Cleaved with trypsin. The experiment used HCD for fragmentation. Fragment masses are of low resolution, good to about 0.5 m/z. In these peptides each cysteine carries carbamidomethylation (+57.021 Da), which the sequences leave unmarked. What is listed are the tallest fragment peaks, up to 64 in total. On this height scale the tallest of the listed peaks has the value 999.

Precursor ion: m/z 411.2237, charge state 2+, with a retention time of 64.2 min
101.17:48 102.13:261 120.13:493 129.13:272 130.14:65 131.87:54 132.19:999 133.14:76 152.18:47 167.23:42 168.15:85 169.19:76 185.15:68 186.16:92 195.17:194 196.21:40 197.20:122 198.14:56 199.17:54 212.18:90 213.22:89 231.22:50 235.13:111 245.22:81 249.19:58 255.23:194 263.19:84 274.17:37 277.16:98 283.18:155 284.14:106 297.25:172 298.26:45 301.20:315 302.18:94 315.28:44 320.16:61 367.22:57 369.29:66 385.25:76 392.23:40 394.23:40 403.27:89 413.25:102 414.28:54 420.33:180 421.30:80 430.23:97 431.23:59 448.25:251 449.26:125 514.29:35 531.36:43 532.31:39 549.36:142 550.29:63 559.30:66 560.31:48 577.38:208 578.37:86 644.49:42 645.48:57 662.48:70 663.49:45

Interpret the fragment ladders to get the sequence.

The precursor m/z of 411.2237 at charge 2+ translates to a neutral mass of 820.433 Da.

b-ion series, N-terminus onward, starting at 1.007 (a proton):
b2 186.16: +185.15 = maybe A + N, or G + K/Q; order not shown
b3 301.20: +115.04 = D
b4 448.25: +147.05 = F
b5 577.38: +129.13 = E
Remaining mass between the last b ion and MH+ - H2O: 226.05 = maybe E + P, or L/I + L/I; order not shown

Reading, N- to C-terminus: <gap 185.15>DFE<gap 226.05> (unresolved stretches are given as masses).

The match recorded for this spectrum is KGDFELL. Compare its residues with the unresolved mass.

KG accounts for the 185.15 gap (calc. 185.116).
LL accounts for the 226.05 gap (calc. 226.168).
Calculated mass 820.433 Da; observed 820.433 Da.

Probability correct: 99%
Fragment assignments:
m/z 101.17: a1+
m/z 120.13: imm F
m/z 132.19: y1+
m/z 168.15: b2-H2O+
m/z 186.16: b2+
m/z 245.22: y2+
m/z 283.18: b3-H2O+
m/z 301.20: b3+
m/z 430.23: b4-H2O+
m/z 448.25: b4+
m/z 549.36: a5+
m/z 559.30: b5-H2O+
m/z 577.38: b5+
m/z 578.37: b5+ isotope